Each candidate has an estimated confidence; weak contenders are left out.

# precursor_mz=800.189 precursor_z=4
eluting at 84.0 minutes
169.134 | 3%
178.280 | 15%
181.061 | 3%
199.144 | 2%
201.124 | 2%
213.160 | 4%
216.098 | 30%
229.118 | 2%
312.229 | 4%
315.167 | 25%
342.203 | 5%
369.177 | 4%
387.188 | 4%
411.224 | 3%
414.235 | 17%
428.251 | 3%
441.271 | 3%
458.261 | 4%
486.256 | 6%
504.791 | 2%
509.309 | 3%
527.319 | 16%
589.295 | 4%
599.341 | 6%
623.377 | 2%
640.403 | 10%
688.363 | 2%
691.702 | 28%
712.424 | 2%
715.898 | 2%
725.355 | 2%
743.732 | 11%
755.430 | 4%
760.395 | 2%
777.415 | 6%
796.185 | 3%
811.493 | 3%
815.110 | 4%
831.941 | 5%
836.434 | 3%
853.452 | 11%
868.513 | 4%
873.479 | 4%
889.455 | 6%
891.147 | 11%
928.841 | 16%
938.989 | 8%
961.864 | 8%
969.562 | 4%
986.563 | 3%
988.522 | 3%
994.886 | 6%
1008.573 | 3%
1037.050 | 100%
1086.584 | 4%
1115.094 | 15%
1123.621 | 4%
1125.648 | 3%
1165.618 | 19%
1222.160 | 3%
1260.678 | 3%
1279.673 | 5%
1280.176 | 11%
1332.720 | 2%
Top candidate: SQVVLIDITGVPVVDTMVAHHIIQASEAVR
Probability correct: 99%
Theoretical neutral mass: 3196.7278 Da; Bonds covered: 20 of 29; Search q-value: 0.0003; Protein match: RsbT co-antagonist protein RsbRA (rsbRA, P42409); Neutral mass: 3196.727 Da; Residues the ladder does not order: S1-Q2, T16-M17, V18-A19, Q24-R30
Ions assigned:
169.134 | 3% ?
178.280 | 15% ?
181.061 | 3% ?
199.144 | 2% internal-VV
201.124 | 2% internal-ID-CO
213.160 | 4% internal-VL
216.098 | 30% b2
229.118 | 2% internal-ID
312.229 | 4% internal-VVL
315.167 | 25% b3
342.203 | 5% internal-LID
369.177 | 4% ?
387.188 | 4% internal-DITG
411.224 | 3% internal-PVVD
414.235 | 17% b4
428.251 | 3% ?
441.271 | 3% internal-VLID
458.261 | 4% ?
486.256 | 6% ?
504.791 | 2% ?
509.309 | 3% b5-H2O
527.319 | 16% b5
589.295 | 4% ?
599.341 | 6% ?
623.377 | 2% b6-NH3
640.403 | 10% b6
688.363 | 2% ?
691.702 | 28% y19+++
712.424 | 2% ?
715.898 | 2% y13++
725.355 | 2% ?
743.732 | 11% y21+++
755.430 | 4% b7
760.395 | 2% y7
777.415 | 6% y22+++
796.185 | 3% ?
811.493 | 3% ?
815.110 | 4% y23+++
831.941 | 5% y15++
836.434 | 3% ?
853.452 | 11% y24+++
868.513 | 4% b8
873.479 | 4% y8
889.455 | 6% y16++
891.147 | 11% y25+++
928.841 | 16% y26+++
938.989 | 8% y17++
961.864 | 8% y27+++
969.562 | 4% b9
986.563 | 3% y9
988.522 | 3% y18++
994.886 | 6% y28+++
1008.573 | 3% b10-H2O
1037.050 | 100% y19++
1086.584 | 4% y20++
1115.094 | 15% y21++
1123.621 | 4% y10
1125.648 | 3% b11
1165.618 | 19% y22++
1222.160 | 3% y23++
1260.678 | 3% y11
1279.673 | 5% y24++
1280.176 | 11% y24++ M+1
1332.720 | 2% ?

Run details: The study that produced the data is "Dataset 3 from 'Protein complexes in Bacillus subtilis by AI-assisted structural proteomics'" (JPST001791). The origin of the sample is Bacillus subtilis subsp. subtilis str. 168. Recorded for this sample: strain: 168; material: cells, soluble proteome; treatment: in-cell crosslinking with DSSO; extract: crosslinked peptides enriched by cation exchange and size exclusion chromatography. Enzyme used for proteolysis: trypsin. Instrument = Orbitrap Fusion Lumos.